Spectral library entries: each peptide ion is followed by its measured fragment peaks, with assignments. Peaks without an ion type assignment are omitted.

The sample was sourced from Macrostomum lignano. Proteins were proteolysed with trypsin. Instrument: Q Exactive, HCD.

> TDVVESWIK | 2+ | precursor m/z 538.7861
129.102 = 2129 = y1-H2O
130.086 = 888 = y1-NH3
147.113 = 3059 = y1
159.092 = 4980 = imm(W)
171.149 = 2050 = internal VV-CO
189.087 = 5244 = a2
199.145 = 786 = internal VV
217.082 = 10000 = b2
229.118 = 684 = internal VE
260.197 = 2959 = y2
274.119 = 2196 = internal SW
298.140 = 802 = b3-H2O
316.150 = 3582 = b3
385.152 = 690 = internal ESW-H2O
403.161 = 1648 = internal ESW
516.245 = 628 = internal ESWI
533.308 = 2815 = y4
644.339 = 579 = y5-H2O
662.354 = 3911 = y5
761.419 = 4580 = y6
860.487 = 3318 = y7
How sure: 99%

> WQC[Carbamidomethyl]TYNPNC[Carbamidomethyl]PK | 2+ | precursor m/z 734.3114
129.102 = 2194 = y1-H2O
133.043 = 797 = imm(C(cam))
136.076 = 1522 = imm(Y)
147.113 = 760 = y1
159.092 = 10000 = imm(W)
212.103 = 1234 = internal NP
244.165 = 2267 = y2
287.150 = 643 = a2
298.118 = 3799 = b2-NH3
315.145 = 2324 = b2
372.133 = 2101 = internal PNC[Carbamidomethyl]
404.196 = 1685 = y3
518.239 = 623 = y4
598.265 = 807 = y5-NH3
615.291 = 6021 = y5
729.333 = 1633 = y6
892.396 = 1049 = y7
993.445 = 1132 = y8
1153.475 = 2830 = y9
1264.507 = 1254 = y10-NH3
How sure: 99%

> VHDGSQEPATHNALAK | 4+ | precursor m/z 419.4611
101.072 = 2291 = imm(Q)
102.056 = 8608 = imm(E)
110.072 = 8818 = imm(H)
129.102 = 10000 = y1-H2O
130.086 = 5459 = y1-NH3
141.102 = 4402 = internal PA-CO
147.113 = 6924 = y1
169.097 = 3623 = internal PA
218.150 = 3850 = y2
237.135 = 7656 = b2
308.175 = 2130 = y9 3+
327.190 = 2118 = y6 2+
352.162 = 2233 = b3
377.714 = 2213 = y7 2+
409.183 = 2354 = b4
413.231 = 2438 = y8 2+
452.754 = 1735 = y9-H2O 2+
461.759 = 7178 = y9 2+
478.204 = 4116 = b5-H2O
496.214 = 3411 = b5
516.314 = 2786 = y5
592.286 = 1647 = internal PATHNA
606.263 = 1749 = b6-H2O
624.274 = 3750 = b6
653.373 = 2418 = y6
754.421 = 2749 = y7
825.460 = 1785 = y8
How sure: 99%